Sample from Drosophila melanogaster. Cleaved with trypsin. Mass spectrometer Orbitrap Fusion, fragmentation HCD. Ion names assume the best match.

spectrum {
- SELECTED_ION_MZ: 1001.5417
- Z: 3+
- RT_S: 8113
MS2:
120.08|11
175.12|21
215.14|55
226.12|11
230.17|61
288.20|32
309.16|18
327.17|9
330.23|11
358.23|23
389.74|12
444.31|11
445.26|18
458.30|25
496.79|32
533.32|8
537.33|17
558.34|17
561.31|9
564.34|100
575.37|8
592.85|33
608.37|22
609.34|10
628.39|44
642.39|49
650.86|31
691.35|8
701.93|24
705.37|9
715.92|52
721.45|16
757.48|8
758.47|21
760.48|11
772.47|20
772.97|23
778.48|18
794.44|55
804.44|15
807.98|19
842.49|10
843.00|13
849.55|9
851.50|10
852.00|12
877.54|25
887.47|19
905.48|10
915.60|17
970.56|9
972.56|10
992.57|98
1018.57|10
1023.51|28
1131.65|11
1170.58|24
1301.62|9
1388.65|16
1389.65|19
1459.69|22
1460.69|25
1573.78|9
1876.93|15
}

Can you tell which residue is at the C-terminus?
Arginine, i.e. R.

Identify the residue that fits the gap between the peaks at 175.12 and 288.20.
The spacing comes out at 113.08. That corresponds to leucine or isoleucine (L/I), residue mass 113.08.

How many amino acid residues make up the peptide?
Its length is 23 residues.

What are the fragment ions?
* 120.08 = imm F
* 175.12 = y1
* 215.14 = int(TL)
* 230.17 = tag ion
* 288.20 = y2
* 330.23 = a1
* 358.23 = b1
* 445.26 = b2
* 458.30 = b4²⁺
* 558.34 = b3
* 564.34 = b6²⁺
* 592.85 = b7²⁺
* 642.39 = b8²⁺
* 715.92 = b9²⁺
* 772.47 = b10²⁺
* 772.97 = b10²⁺ isotope
* 794.44 = y6
* 807.98 = b11²⁺
* 842.49 = b12-H2O²⁺
* 843.00 = b12-H2O²⁺ isotope
* 851.50 = b12²⁺
* 852.00 = b12²⁺ isotope
* 915.60 = b4
* 1023.51 = y9
* 1170.58 = y10
* 1301.62 = y11
* 1388.65 = y12
* 1389.65 = y12 isotope
* 1459.69 = y13
* 1460.69 = y13 isotope

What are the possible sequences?
[+229.1629]-QSLK[+229.1629]PDGVFIASMFGGDTLYELR
Confidence: 99%

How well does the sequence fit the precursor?
Calculated m/z 1001.5402 implies an error of +1.5 ppm.

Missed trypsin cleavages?
Count: 0.

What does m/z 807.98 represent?
m/z 807.98 corresponds to b11²⁺, i.e. the first 11 residues (QSLKPDGVFIA), charge 2+.